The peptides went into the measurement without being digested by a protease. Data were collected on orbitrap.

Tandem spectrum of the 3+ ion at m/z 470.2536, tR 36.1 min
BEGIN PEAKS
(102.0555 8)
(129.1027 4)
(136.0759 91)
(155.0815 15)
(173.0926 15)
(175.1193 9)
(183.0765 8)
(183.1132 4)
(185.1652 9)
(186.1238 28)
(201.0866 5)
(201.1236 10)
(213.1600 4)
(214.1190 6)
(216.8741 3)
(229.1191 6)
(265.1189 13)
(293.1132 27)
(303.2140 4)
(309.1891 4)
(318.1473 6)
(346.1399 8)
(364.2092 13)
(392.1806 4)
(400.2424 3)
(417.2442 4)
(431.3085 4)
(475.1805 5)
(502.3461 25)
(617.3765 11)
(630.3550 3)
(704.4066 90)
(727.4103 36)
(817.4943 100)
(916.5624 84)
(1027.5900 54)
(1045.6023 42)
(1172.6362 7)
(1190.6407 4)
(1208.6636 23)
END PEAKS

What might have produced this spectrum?
EAYEVLSDAKKR (confidence 99%)

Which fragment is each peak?
817.4943 (y_7), 136.0759 (Imm-Y), 704.4066 (y_6), 916.5624 (y_8), 1027.5900 (y_9-H2O), 1045.6023 (y_9), 293.1132 (int. YE), 502.3461 (y_4), 1208.6636 (y_10), 173.0926 (a_2), 265.1189 (int. YE-CO), 617.3765 (y_5), 201.1236 (int. LS), 175.1193 (y_1), 185.1652 (int. VL-CO), 183.0765 (b_2-H2O), 102.0555 (a_1), 346.1399 (b_3-H2O), 229.1191 (int. EV), 475.1805 (b_4-H2O), 201.0866 (b_2), 309.1891 (y_5 2+), 303.2140 (y_2), 183.1132 (int. LS-H2O), 431.3085 (y_3), 392.1806 (int. YEV), 213.1600 (int. VL), 400.2424 (y_7-H2O 2+)

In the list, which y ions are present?
y1, y2, y3, y4, y5, y6, y7, y8, y9 and y10.